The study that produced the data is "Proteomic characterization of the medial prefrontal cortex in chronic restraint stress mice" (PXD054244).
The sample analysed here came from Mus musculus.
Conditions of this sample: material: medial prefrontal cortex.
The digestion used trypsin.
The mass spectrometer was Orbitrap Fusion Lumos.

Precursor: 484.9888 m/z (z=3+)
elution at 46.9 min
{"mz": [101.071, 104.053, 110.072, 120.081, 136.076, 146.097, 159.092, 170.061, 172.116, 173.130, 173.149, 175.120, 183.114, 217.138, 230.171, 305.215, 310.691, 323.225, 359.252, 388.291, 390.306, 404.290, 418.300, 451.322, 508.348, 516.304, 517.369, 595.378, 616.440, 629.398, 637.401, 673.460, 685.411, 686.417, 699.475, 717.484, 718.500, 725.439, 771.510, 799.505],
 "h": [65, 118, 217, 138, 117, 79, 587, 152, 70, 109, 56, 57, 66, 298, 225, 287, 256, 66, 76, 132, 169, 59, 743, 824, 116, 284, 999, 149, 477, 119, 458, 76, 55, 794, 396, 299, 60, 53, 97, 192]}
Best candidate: (tmtpro)-IVVTVWK(tmtpro)
Chance of being right: 99%
Mods: a TMTpro tag on the N-terminus and a TMTpro tag on K7 | Formula: C58[13C]14H119N11[15N]4O15 | Precursor error: +5.8 ppm | Protein match: Trafficking protein particle complex subunit 14 (Trappc14, Q3UTZ3) | Organism: Mus musculus | Neutral mass: 1451.945 Da
Peak assignments:
  159.092 W immonium
  305.215 intact tag
  310.691 y2-NH3^2
  390.306 a1
  418.300 b1
  451.322 y1
  517.369 b2
  616.440 b3
  637.401 y2
  699.475 b4-H2O
  717.484 b4